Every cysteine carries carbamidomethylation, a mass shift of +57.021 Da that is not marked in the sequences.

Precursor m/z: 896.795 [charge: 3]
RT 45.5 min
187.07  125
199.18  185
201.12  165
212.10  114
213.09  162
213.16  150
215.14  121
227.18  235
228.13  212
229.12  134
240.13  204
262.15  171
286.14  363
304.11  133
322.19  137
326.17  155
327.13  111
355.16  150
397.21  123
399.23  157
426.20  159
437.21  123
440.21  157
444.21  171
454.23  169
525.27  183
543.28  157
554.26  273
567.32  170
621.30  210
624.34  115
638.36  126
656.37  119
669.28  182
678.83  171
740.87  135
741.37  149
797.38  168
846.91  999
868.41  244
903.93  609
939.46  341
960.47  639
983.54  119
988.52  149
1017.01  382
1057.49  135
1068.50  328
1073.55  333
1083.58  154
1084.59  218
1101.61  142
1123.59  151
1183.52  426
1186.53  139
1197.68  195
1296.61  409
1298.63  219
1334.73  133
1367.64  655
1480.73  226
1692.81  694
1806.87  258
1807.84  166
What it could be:
1) ASVGEVLIINPDIALDEAAKDYESR (0.99)
Modifications: none | Molecular formula: C117H190N30O42 | Share of listed intensity explained: 76% | Backbone bonds with an ion: 17 of 24 | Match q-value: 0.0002 | Observed mass: 2687.363 Da | Order not fixed by the main ion series: A1-E5, P11-D12, Y22-E23, S24-R25
Peak annotations: {"187.07": "internal GE", "199.18": "internal LI-CO", "201.12": "internal EV-CO", "212.10": "internal NP", "213.09": "internal PD", "213.16": "internal VL", "227.18": "internal LI", "228.13": "internal IN", "229.12": "internal EV", "240.13": "b(3)-H2O", "262.15": "y(2)", "286.14": "internal VGE", "326.17": "internal PDI", "327.13": "internal NPD", "397.21": "internal PDIA", "426.20": "b(5)-H2O", "440.21": "internal INPD", "444.21": "b(5)", "525.27": "b(6)-H2O", "543.28": "b(6)", "554.26": "y(4)", "638.36": "b(7)-H2O", "656.37": "b(7)", "669.28": "y(5)", "740.87": "y(13)^2", "741.37": "y(13)^2 iso1", "797.38": "y(6)", "846.91": "y(15)^2", "868.41": "y(7)", "903.93": "y(16)^2", "939.46": "y(8)", "960.47": "y(17)^2", "1017.01": "y(18)^2", "1068.50": "y(9)", "1073.55": "y(19)^2", "1183.52": "y(10)", "1296.61": "y(11)", "1367.64": "y(12)", "1480.73": "y(13)", "1692.81": "y(15)", "1806.87": "y(16)"}

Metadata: The sample was prepared from Pocillopora acuta. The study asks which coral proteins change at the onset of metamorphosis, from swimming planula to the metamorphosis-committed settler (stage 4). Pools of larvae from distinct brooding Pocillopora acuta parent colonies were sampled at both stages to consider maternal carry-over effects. Recorded for this sample: material: whole larvae (pool of 10); time: stage 4 settler. Enzyme: trypsin. How were the spectra acquired? On Q Exactive HF, using HCD.